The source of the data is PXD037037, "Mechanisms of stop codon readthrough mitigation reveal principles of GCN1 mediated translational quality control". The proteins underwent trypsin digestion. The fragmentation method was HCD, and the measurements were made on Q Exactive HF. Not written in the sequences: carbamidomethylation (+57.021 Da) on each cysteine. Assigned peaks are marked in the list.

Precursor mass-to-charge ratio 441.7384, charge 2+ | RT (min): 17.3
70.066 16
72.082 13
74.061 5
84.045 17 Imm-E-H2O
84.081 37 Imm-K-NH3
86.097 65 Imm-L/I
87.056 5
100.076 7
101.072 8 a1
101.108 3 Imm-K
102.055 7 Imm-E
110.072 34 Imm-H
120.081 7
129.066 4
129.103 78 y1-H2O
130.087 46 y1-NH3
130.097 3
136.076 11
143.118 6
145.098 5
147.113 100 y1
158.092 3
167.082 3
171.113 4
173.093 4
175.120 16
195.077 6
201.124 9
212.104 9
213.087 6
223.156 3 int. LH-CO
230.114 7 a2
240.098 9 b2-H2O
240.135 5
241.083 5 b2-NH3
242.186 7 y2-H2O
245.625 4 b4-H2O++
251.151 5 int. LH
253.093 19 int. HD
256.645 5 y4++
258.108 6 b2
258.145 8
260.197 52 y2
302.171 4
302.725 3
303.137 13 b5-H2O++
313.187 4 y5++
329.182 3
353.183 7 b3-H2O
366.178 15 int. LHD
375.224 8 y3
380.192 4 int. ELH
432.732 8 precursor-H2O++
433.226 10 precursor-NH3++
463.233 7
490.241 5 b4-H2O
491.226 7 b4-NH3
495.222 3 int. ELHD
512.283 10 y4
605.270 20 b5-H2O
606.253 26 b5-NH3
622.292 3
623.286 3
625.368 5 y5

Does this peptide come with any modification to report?
No.

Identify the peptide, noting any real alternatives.
QELHDLK [probable, 95%]